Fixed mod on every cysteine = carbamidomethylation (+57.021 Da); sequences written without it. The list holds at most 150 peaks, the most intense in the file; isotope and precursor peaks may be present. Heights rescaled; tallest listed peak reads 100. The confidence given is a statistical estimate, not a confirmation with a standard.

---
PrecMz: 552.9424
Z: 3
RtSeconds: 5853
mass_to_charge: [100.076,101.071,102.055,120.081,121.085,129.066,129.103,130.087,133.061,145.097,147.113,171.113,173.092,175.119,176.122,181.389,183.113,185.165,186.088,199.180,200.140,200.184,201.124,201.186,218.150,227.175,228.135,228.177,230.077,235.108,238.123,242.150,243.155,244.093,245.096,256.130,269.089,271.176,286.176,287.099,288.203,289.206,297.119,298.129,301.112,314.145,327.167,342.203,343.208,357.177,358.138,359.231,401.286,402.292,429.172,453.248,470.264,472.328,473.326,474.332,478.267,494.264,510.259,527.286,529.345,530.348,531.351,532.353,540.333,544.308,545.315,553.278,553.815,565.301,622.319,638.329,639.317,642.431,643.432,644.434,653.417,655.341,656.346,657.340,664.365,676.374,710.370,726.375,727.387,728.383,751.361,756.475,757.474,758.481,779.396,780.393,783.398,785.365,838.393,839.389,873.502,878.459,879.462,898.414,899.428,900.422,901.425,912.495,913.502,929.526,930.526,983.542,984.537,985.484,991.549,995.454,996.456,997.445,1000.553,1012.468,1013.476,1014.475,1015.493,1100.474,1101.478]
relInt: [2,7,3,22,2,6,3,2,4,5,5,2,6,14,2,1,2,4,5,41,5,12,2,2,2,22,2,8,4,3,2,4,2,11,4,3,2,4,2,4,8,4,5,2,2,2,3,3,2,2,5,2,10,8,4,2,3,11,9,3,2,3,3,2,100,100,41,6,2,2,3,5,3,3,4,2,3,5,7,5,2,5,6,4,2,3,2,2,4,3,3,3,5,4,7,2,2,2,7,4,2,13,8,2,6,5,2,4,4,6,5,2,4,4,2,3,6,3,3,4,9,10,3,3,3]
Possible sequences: {"ATTALVDFSEQEFAK": 0.90}
PTMs: none
Mass error: +0.7 ppm
Explained intensity: 11%
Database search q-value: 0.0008
Neutral mass: 1655.805 Da
Matched peaks: imm. Q at 101.071, imm. E at 102.055, imm. F at 120.081, imm. F+i at 121.085, y1-H2O at 129.103, y1-NH3 at 130.087, a2 at 145.097, y1 at 147.113, b2 at 173.092, y3²⁺ at 183.113, y2-H2O at 200.140, y2-NH3 at 201.124, y2 at 218.150, b3-H2O at 256.130, b4-H2O at 327.167, y4 at 494.264, y5 at 622.319, y6 at 751.361, y7 at 838.393, y7+i at 839.389
Probable co-eluting peptide: LLDQGQAGDNIGALIR (3+, m/z 551.97): y1 at 175.119, b2 at 227.175, y2 at 288.203, b3 at 342.203, y3 at 401.286, b4 at 470.264, y5 at 529.345, y6 at 642.431, b6 at 655.341, b7 at 726.375, y7 at 756.475, b8 at 783.398, b10 at 1012.468

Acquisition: Protein digestion was performed with trypsin. MS2 spectra: HCD, acquired on Orbitrap Exploris 480.